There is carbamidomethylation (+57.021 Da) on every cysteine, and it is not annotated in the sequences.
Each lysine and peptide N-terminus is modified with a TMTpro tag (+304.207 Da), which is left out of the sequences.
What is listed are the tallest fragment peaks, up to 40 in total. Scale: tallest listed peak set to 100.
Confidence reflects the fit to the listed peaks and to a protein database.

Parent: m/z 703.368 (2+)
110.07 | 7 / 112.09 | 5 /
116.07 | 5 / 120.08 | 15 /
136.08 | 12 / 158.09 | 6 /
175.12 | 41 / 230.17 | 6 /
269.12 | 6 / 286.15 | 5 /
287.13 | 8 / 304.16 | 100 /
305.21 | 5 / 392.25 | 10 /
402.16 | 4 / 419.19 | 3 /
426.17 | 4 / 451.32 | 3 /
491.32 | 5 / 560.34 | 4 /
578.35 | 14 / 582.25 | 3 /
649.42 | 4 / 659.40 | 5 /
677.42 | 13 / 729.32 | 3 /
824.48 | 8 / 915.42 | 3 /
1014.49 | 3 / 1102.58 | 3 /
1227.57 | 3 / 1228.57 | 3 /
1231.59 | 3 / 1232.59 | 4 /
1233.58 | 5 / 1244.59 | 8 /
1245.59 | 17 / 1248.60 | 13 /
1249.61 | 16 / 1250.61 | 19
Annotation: 112.09 is Imm-R-NH3, 120.08 is Imm-F, 136.08 is Imm-Y, 158.09 is y_1-NH3, 175.12 is y_1, 286.15 is y_2-H2O, 287.13 is y_2-NH3, 304.16 is y_2, 305.21 is tag ion, 392.25 is b_1, 402.16 is y_3-NH3, 419.19 is y_3, 426.17 is internal-FYD, 491.32 is b_2, 560.34 is b_3-H2O, 578.35 is b_3, 582.25 is y_4, 649.42 is a_4, 659.40 is b_4-H2O, 677.42 is b_4, 729.32 is y_5, 824.48 is b_5, 915.42 is y_7, 1014.49 is y_8, 1102.58 is b_7
Proposed sequence: SVSVFYDER, 99%
Modifications: only the fixed ones | Formula: C57[13C]7H97N13[15N]2O20 | Matched intensity: 71% | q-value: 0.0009 | Protein: Disco-interacting protein 2 homolog B (DIP2B, Q9P265) | Location: 850-858 | Measured neutral mass: 1404.721 Da | Specificity: one end was not made by the enzyme | Order taken from the database: none

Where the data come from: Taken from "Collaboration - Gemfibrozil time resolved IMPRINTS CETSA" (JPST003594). The sample analysed here came from Homo sapiens. Experimental condition: strain: PC3; fraction: 8. The enzyme used for digestion was trypsin. The fragmentation method was HCD, and the measurements were made on Q Exactive.